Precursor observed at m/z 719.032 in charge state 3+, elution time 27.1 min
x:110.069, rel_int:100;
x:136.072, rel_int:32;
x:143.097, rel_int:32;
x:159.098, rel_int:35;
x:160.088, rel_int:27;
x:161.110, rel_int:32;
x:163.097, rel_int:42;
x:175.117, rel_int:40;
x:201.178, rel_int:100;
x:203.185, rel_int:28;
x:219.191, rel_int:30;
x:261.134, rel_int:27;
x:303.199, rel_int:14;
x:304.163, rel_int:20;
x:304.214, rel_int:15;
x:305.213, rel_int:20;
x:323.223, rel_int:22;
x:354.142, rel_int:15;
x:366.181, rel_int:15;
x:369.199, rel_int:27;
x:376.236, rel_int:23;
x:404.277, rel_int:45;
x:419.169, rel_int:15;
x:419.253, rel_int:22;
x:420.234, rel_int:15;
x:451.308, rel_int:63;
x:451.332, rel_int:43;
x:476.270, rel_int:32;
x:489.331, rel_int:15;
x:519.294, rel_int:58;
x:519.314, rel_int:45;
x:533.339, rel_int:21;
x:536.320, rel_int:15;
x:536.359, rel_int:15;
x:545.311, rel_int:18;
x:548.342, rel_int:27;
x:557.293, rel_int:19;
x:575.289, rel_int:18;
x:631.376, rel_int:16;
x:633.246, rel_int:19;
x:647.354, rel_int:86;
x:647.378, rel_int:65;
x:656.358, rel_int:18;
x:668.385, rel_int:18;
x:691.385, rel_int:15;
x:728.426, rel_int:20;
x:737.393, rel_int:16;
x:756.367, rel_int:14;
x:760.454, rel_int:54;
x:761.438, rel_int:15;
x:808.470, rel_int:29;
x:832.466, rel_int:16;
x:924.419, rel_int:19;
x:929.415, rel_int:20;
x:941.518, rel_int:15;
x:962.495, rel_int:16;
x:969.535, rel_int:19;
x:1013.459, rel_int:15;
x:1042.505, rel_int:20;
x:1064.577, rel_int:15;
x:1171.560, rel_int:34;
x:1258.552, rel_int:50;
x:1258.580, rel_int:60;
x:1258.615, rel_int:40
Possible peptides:
  (itraq8)-VDQLHSEIN(-nh3)GTEWSPR (favoured, 65%)
Measured neutral mass: 2154.074 Da
Fragment ions:
110.069: H immonium
175.117: y1
305.213: cleaved tag
354.142: HSE internal
404.277: b1
519.314: b2
557.293: b7 2+
647.378: b3
760.454: b4
929.415: y8
1042.505: y9
1171.560: y10
1258.580: y11

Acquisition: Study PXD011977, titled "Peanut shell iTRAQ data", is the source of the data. Source species: Arachis hypogaea. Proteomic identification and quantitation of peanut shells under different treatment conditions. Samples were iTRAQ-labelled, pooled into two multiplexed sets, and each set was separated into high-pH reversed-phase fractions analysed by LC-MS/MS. Enzymatic digestion was performed using trypsin. Data acquired on TripleTOF 5600.